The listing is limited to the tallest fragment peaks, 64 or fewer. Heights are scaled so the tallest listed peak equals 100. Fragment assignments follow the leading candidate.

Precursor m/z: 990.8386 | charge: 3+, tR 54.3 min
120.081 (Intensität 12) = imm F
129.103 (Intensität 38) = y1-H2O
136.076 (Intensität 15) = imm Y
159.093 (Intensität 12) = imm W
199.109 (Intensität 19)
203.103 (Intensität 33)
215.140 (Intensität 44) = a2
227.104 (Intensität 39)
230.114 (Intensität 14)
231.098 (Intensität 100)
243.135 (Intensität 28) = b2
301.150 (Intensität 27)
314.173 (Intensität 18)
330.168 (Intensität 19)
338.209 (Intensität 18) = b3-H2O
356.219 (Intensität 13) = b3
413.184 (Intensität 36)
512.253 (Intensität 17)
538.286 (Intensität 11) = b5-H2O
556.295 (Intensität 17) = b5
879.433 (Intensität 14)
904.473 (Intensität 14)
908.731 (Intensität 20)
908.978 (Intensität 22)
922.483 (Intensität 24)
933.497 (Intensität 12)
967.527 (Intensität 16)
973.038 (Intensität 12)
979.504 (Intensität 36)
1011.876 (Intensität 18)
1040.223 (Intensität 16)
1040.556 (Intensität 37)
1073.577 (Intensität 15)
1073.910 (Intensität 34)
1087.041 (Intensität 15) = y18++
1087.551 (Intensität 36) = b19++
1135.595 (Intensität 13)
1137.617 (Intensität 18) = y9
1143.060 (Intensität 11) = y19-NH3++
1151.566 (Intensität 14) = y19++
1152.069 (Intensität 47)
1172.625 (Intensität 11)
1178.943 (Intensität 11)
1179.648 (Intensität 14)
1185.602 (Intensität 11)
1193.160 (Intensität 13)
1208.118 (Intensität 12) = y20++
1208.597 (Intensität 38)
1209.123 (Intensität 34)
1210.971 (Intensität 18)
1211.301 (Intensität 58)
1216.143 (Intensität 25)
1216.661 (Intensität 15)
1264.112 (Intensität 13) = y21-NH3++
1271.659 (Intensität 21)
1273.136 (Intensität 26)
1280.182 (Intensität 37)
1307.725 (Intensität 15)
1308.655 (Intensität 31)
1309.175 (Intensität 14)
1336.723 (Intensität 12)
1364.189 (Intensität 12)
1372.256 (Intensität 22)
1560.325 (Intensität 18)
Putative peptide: EILAEIESELSNNYEVLRAPFGWYK
Conf.: good, 90%
Modifications: none
Calculated mass: 2969.4811 Da
Matched intensity: 22%
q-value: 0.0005
Species: Methanococcus maripaludis
Precursor neutral mass: 2969.494 Da
Residues whose order the peaks leave open: E1-I2, A4-E5, S8-V16, L17-A19, P20-K25

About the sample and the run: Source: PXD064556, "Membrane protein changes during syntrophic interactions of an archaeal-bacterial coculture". The study covers Nitratidesulfovibrio vulgaris str. Hildenborough and Methanococcus maripaludis S2. Conditions of this sample: treatment: monoculture; material: whole cells; medium: CCMA medium, anaerobic, 37 °C; time: stationary phase. Proteolysis was carried out with trypsin. Recorded with HCD fragmentation (instrument: Orbitrap Exploris 480).